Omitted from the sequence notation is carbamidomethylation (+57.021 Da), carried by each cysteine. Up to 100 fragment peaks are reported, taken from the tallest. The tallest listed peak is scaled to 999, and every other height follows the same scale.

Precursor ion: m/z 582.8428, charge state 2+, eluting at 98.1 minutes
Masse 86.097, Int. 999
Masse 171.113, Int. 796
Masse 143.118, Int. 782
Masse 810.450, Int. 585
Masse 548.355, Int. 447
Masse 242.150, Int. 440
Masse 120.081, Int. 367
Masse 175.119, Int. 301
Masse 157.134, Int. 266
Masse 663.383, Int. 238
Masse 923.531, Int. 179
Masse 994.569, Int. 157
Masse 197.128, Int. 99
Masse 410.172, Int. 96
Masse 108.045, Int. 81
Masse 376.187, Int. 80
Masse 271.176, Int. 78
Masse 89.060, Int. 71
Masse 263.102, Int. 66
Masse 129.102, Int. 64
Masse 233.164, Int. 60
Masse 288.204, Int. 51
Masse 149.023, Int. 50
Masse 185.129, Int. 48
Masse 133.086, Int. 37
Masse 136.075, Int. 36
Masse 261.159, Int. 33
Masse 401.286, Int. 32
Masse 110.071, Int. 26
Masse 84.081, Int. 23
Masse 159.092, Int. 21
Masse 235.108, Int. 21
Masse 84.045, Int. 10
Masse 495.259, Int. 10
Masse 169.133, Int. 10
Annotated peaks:
y(1) 175.119
y(2) 288.204
y(3) 401.286
y(4) 548.355
y(5) 663.383
y(6) 810.450
y(7) 923.531
y(8) 994.569
b(2) 171.113
b(3) 242.150
y(2)-NH3 271.176
a(2) 143.118
internal LA-CO 157.134
internal LA 185.129
internal IF-CO 233.164
internal FD-CO 235.108
internal IF 261.159
internal FD 263.102
internal IFD 376.187
internal FDF 410.172
imm. L/I 86.097
imm. F 120.081
Proposed peptides:
* GLAIFDFLLR (prob. 0.99)
Elemental formula: C57H89N13O13
Calculated monoisotopic mass: 1163.6703 Da
Precursor mass error: +0.7 ppm
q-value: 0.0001
Neutral mass: 1163.671 Da
Order not fixed by the main ion series: G1-L2

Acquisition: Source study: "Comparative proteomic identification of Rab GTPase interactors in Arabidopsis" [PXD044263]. Species of origin: Arabidopsis thaliana. Recorded for this sample: strain: Col-0; material: roots; treatment: naphthyl acetic acid; dose: 5 µM; time: 3 days after treatment (17 days growth); medium: 0.3x Murashige and Skoog, 1% sucrose, liquid; extract: anti-GFP co-immunoprecipitation of crosslinked microsomes. Protease used: trypsin. Acquisition instrument: Q Exactive.